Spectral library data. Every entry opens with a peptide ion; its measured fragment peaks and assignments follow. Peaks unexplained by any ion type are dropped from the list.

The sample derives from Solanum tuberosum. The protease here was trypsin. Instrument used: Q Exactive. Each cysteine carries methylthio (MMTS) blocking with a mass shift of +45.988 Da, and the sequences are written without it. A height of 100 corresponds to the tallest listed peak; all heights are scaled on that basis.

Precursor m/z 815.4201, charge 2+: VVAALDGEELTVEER
175.120	25.7% [y1]
199.143	100.0% [b2]
229.116	8.6% [int LD]
256.166	16.3% [int AAL]
270.182	83.8% [b3]
300.155	5.8% [int ALD]
302.097	4.0% [int DGE]
304.162	31.3% [y2]
313.223	15.6% [a4]
341.219	36.2% [b4]
355.232	23.6% [int VAAL]
371.191	12.3% [int AALD]
433.205	18.2% [y3]
454.301	4.0% [b5]
532.273	13.9% [y4]
633.319	29.1% [y5]
746.403	27.1% [y6]
875.448	33.2% [y7]
1004.488	12.7% [y8]
1043.498	4.3% [y9-H2O]
1061.512	73.7% [y9]
1158.519	8.0% [y10-H2O]
1176.538	82.0% [y10]
1271.607	3.5% [y11-H2O]
1289.621	37.8% [y11]
1360.662	19.3% [y12]
1431.695	27.0% [y13]
How sure: confident, 99%